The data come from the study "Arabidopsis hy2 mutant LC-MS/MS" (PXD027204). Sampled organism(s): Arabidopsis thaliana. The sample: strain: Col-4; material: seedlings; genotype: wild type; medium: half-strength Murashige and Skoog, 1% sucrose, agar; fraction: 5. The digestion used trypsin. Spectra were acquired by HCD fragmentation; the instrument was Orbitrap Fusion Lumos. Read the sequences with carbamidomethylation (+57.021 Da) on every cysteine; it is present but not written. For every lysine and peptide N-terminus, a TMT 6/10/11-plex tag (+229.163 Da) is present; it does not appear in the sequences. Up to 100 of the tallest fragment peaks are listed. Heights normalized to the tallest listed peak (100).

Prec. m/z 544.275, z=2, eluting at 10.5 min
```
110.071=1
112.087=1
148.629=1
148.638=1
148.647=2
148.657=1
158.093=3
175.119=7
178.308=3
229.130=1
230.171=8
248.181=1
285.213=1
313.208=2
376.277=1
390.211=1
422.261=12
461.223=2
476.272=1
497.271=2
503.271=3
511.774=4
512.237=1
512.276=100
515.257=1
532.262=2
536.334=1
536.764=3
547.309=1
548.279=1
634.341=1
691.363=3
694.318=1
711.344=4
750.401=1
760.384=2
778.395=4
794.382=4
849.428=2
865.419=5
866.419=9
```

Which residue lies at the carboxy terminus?
Arginine, R.

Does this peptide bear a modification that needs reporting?
Yes. To report: oxidation on M1.

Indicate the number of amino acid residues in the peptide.
It contains 8 residues.

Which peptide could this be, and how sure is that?
* M[Oxidation]YASGSAR (0.99)

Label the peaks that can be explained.
  175.119 y1
  390.211 y4
  548.279 y6
  711.344 y7
  158.093 y1-NH3
  229.130 y2-NH3
  694.318 y7-NH3
  476.272 b2-CH4SO
  547.309 b3-CH4SO
  634.341 b4-CH4SO
  691.363 b5-CH4SO
  778.395 b6-CH4SO
  849.428 b7-CH4SO
  512.276 a2
  112.087 immonium R-NH3
  230.171 intact tag

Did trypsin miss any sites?
Missed cleavages: none.

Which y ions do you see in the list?
y1, y4, y6 and y7.